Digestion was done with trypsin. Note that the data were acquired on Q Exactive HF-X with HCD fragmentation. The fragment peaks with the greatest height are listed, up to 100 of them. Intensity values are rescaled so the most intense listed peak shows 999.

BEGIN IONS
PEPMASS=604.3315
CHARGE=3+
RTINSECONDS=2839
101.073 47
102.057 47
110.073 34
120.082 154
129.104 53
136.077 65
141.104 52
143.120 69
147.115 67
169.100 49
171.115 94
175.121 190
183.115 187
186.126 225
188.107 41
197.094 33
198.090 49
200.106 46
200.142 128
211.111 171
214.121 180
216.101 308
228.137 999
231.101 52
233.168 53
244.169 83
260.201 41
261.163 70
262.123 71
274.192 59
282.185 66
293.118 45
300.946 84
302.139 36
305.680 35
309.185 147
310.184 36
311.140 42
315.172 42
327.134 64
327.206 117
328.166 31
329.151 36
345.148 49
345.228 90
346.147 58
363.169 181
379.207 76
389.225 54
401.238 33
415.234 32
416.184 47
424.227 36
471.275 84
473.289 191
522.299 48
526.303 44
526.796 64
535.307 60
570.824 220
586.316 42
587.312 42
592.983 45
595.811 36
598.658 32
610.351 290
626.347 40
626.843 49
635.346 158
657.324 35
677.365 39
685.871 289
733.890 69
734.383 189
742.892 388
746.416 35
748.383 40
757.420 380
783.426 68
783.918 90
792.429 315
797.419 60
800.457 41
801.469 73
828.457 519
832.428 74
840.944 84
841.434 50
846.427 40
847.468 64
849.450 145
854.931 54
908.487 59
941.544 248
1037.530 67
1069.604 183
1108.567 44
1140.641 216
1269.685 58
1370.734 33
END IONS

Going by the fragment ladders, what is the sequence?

Precursor m/z 604.3315 at 3+ works out to 1809.973 Da neutral mass.

With water plus a proton (19.018) as the starting point, the y ladder from the C-terminus reads:
y1 175.121: +156.103 = R
y2 274.192: +99.071 = V
y3 345.228: +71.036 = A
y4 473.289: +128.061 = Q
y5 610.351: +137.062 = H
y6 757.420: +147.069 = F
y7 828.457: +71.037 = A
y8 941.544: +113.087 = L/I
y9 1069.604: +128.060 = Q
y10 1140.641: +71.037 = A
y11 1269.685: +129.044 = E
y12 1370.734: +101.049 = T
From the end of the y ladder to the whole peptide (MH+): 440.25 = unidentified residues

b ladder, starting at 1.007 for a proton, read from the N-terminus:
b2 228.137: +227.130 = a mass that would fit A + R, or L/I + N, or Q + V
b3 327.206: +99.069 = V

b 327.206 plus y 1370.734 differs from the neutral mass plus two protons by 114.05 = N

That gives <227.130>VNTEAQLAFHQAVR; these steps do not settle the rest. Each L may be isoleucine.

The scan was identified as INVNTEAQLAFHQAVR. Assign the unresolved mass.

The gap of 227.130 is IN, calculated 227.127.
Whole peptide: calculated 1809.949 Da, measured 1809.973.

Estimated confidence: firm
Explained peaks: 101.07: Q immonium, 102.06: E immonium, 110.07: H immonium, 120.08: F immonium, 143.12: internal AV-CO, 171.12: internal AV, 175.12: y1, 186.13: internal NV-CO, 188.11: internal NT-CO, 198.09: internal NT-H2O, 200.11: internal AQ, 200.14: a2, 211.11: b2-NH3, 214.12: internal NV, 216.10: internal NT, 228.14: b2, 231.10: internal TE, 274.19: y2, 302.14: internal TEA, 305.68: y5++, 311.14: internal EAQ-H2O, 315.17: internal VNT, 327.21: b3, 328.17: internal NVN, 329.15: internal EAQ, 345.23: y3, 416.18: internal NTEA, 424.23: b4-NH3, 471.28: y8++, 473.29: y4, 526.80: y9-NH3++, 535.31: y9++, 570.82: y10++, 598.66: p-NH3+++, 610.35: y5, 626.35: y11-H2O++, 626.84: y11-H2O++ isotope, 635.35: y11++, 685.87: y12++, 733.89: y13-H2O++, 734.38: y13-NH3++, 742.89: y13++, 757.42: y6, 783.43: y14-H2O++, 783.92: y14-NH3++, 792.43: y14++, 828.46: y7, 840.94: y15-NH3++, 849.45: y15++, 941.54: y8, 1037.53: b10-NH3, 1069.60: y9, 1140.64: y10, 1269.69: y11, 1370.73: y12